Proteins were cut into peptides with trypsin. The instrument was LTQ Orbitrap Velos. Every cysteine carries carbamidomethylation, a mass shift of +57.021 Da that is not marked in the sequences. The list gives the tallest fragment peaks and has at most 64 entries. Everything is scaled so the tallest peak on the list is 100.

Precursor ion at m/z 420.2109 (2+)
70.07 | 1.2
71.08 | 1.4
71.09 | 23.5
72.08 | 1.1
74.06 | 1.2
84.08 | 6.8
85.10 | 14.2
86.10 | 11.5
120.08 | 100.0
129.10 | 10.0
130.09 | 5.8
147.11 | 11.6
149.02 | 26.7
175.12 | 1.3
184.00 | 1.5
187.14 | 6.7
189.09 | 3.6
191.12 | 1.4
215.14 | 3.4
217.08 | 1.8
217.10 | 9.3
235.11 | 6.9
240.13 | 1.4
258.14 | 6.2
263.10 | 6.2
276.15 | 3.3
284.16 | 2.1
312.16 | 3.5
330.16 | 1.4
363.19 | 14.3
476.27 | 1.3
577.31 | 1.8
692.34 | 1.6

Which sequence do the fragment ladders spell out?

Converting the precursor at m/z 420.2109 (2+) to neutral mass gives 838.407 Da.

y ions, from the C-terminus, starting at water plus a proton (19.018):
y1 147.11: +128.09 = K
y2 276.15: +129.04 = E
y3 363.19: +87.04 = S
y4 476.27: +113.08 = L/I
y5 577.31: +101.04 = T
y6 692.34: +115.03 = D
Between the last y ion and the whole peptide (MH+): 147.07 = F

The matching sequence is FDTISEK, which has a calculated mass of 838.407 Da. Note that the steps do not separate L from I.

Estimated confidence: confident
Marked peaks: 147.11 = y1, 276.15 = y2, 363.19 = y3, 476.27 = y4, 577.31 = y5, 692.34 = y6, 263.10 = b2, 129.10 = y1-18, 130.09 = y1-17, 258.14 = y2-18, 235.11 = a2, 187.14 = internal TI-28, 189.09 = internal DT-28, 215.14 = internal TI, 217.08 = internal DT, 312.16 = internal DTI-18, 330.16 = internal DTI, 74.06 = imm(T), 84.08 = imm(K-17), 86.10 = imm(L/I), 120.08 = imm(F)